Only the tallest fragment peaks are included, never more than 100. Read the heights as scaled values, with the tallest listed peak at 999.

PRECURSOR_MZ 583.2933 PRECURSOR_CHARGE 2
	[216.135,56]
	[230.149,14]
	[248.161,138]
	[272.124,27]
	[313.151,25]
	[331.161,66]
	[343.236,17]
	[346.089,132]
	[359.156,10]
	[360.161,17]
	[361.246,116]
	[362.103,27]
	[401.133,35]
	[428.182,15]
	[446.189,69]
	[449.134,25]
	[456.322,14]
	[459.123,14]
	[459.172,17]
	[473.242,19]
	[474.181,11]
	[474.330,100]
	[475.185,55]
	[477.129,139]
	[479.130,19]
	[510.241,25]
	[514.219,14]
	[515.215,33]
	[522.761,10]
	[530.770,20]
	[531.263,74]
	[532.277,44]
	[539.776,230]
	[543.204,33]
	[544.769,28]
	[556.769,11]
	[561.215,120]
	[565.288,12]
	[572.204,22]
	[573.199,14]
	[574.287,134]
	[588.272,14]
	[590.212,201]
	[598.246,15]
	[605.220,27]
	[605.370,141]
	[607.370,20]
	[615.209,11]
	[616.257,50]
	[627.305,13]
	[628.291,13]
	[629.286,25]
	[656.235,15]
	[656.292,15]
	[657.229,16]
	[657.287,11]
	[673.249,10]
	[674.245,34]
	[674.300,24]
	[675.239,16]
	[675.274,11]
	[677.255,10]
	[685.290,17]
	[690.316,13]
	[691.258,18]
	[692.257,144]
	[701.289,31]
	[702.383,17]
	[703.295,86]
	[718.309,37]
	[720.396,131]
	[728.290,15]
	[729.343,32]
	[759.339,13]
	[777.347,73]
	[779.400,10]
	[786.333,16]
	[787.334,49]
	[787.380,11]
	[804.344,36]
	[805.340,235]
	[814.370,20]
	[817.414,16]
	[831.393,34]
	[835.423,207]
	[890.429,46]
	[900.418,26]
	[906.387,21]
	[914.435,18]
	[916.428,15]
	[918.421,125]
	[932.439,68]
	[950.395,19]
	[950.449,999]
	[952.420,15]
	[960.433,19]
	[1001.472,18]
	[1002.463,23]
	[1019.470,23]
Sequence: SKDDDMLLTK
ID confidence: confident, 99%
PTMs: none
Error: +2.1 ppm
Share of listed intensity explained: 74%
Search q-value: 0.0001
Order not shown by the fragments: none
Fragment matches: 216.135 [b2], 230.149 [y2-H2O], 248.161 [y2], 313.151 [b3-H2O], 331.161 [b3], 343.236 [y3-H2O], 346.089 [int(DDD)], 359.156 [int(KDD)], 360.161 [int(DML)], 361.246 [y3], 362.103 [int(DDM)], 428.182 [b4-H2O], 446.189 [b4], 456.322 [y4-H2O], 473.242 [int(DMLL)], 474.181 [int(KDDD)], 474.330 [y4], 475.185 [int(DDML)], 477.129 [int(DDDM)], 510.241 [b9(2+)], 530.770 [y9-H2O(2+)], 531.263 [y9-NH3(2+)], 539.776 [y9(2+)], 543.204 [b5-H2O], 561.215 [b5], 574.287 [precursor-H2O(2+)], 605.370 [y5], 674.245 [b6-H2O], 692.257 [b6], 702.383 [y6-H2O], 720.396 [y6], 777.347 [a7], 787.334 [b7-H2O], 805.340 [b7], 817.414 [y7-H2O], 835.423 [y7], 890.429 [a8], 900.418 [b8-H2O], 918.421 [b8], 932.439 [y8-H2O], 950.449 [y8], 1019.470 [b9]

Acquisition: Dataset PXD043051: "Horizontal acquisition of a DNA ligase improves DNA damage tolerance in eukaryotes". Species of origin: Adineta vaga. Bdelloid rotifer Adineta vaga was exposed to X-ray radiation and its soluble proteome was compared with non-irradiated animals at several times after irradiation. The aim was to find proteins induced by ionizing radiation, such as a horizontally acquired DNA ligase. Experimental condition: material: whole animal soluble protein extract. Proteolytic enzyme: trypsin. Spectra from timsTOF Pro.